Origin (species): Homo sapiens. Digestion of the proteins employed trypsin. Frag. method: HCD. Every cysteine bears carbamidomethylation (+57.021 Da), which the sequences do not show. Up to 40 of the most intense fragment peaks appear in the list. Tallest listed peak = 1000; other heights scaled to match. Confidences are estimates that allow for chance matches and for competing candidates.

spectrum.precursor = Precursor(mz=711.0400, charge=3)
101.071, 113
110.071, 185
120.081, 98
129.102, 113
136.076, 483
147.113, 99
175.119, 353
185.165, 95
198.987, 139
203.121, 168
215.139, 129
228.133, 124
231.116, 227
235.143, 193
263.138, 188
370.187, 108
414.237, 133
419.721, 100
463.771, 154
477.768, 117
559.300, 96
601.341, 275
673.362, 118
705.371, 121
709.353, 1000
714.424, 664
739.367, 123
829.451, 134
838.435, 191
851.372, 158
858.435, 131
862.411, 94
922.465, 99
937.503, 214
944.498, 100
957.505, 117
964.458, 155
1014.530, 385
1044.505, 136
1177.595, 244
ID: SRVRPCVVYGGADIGQQIR
Confidence: 0.99
PTMs: only the fixed ones
Molecular formula: C90H151N31O27S
Calculated monoisotopic mass: 2130.1116 Da
Mass error: -6.3 ppm
Matched intensity: 70%
Backbone bonds with an ion: 10 of 18
Observed mass: 2130.098 Da
Fragment assignments:
* 101.071 = imm Q
* 136.076 = imm Y
* 175.119 = y1
* 235.143 = internal-VY-CO
* 263.138 = internal-VY
* 370.187 = b6-NH3^2
* 419.721 = b7-NH3^2
* 477.768 = b8^2
* 559.300 = b9^2
* 601.341 = y5
* 705.371 = precursor-NH3^3
* 709.353 = b13^2
* 714.424 = y6
* 739.367 = b6-NH3
* 829.451 = y7
* 838.435 = b7-NH3
* 858.435 = b16^2
* 922.465 = b17^2
* 937.503 = b8-NH3
* 944.498 = y17^2
* 957.505 = y9
* 1014.530 = y10
* 1177.595 = y11